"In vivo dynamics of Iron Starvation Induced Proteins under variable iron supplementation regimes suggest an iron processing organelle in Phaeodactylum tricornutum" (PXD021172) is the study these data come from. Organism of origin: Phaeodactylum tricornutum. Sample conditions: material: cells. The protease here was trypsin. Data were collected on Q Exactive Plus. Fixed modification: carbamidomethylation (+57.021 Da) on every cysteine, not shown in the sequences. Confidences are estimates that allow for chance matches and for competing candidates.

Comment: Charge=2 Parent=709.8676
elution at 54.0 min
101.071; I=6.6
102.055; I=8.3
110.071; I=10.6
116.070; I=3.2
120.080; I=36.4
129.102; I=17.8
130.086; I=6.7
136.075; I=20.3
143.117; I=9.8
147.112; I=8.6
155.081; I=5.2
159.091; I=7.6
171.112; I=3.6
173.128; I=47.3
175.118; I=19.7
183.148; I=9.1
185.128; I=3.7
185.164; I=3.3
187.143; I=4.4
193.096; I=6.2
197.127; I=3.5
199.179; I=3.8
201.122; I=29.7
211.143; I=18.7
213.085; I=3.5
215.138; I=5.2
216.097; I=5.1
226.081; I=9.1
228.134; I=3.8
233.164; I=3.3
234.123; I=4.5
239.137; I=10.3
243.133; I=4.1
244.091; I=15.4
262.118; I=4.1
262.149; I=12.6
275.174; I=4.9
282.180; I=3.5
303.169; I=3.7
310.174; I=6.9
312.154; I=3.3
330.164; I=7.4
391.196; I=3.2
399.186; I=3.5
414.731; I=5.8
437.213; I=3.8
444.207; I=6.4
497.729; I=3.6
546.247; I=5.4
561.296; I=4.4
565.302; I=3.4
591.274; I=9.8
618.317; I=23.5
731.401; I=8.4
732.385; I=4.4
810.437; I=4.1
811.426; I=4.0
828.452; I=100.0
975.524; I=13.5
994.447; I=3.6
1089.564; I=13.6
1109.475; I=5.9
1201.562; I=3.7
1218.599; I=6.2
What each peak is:
175.118 → y1 +R
262.149 → y2 +S
391.196 → y3 +E
561.296 → y5 +GI
618.317 → y6 +G
731.401 → y7 +I
828.452 → y8 +P
414.731 → y8++
975.524 → y9 +F
1089.564 → y10 +N
1218.599 → y11 +E
201.122 → b2 +SL
330.164 → b3 +E
444.207 → b4 +N
591.274 → b5 +F
810.437 → y8-H2O
811.426 → y8-NH3
312.154 → b3-H2O
173.128 → a2
143.117 → int. IG-CO
171.112 → int. IG
183.148 → int. PI-CO
211.143 → int. PI
215.138 → int. LE-CO
216.097 → int. EN-CO
226.081 → int. EN-H2O
228.134 → int. IGG
234.123 → int. NF-CO
243.133 → int. LE
244.091 → int. EN
262.118 → int. NF
102.055 → immonium E
120.080 → immonium F
ID: SLENFPIGGIESR, very high
Modified residues: none
Chemical formula: C62H99N17O21
Calculated monoisotopic mass: 1417.7201 Da
Cleavages seen: 10 of 12
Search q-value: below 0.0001
Source protein: Fumarate lyase N-terminal domain-containing protein (PTTT1_LOCUS13707, A0A8J9X4Z8)
Location: 19-31
Neutral mass: 1417.721 Da
Residues whose order the peaks leave open: S1-L2, G9-I10